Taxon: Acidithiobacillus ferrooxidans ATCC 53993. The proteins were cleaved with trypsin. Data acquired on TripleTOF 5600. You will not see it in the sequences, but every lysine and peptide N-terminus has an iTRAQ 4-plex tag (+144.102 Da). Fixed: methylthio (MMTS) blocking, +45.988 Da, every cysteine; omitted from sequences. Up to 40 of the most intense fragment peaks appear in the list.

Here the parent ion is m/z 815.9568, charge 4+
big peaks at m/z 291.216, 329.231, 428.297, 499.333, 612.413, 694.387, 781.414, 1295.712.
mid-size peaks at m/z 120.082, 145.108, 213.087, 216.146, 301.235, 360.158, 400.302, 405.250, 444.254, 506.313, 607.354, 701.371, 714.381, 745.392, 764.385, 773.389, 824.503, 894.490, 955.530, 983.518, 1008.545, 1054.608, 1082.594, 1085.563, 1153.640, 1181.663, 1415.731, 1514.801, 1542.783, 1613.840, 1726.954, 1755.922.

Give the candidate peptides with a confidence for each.
1. ALVALPDFTPIIDRYGPAVVNISSTTNK - confident

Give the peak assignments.
ion	m/z
y1	291.216
y2	405.250
y3	506.313
y4	607.354
y5	694.387
y6	781.414
y7	894.490
y8	1008.545
b1	216.146
b2	329.231
b3	428.297
b4	499.333
b5	612.413
b7	824.503
y6-NH3	764.385
y27-NH3 2+	1514.801
b9-H2O	1054.608
a2	301.235
a3	400.302
PD internal	213.087
PDF internal	360.158
imm(F)	120.082
whole tag	145.108

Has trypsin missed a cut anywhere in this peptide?
1, after R14.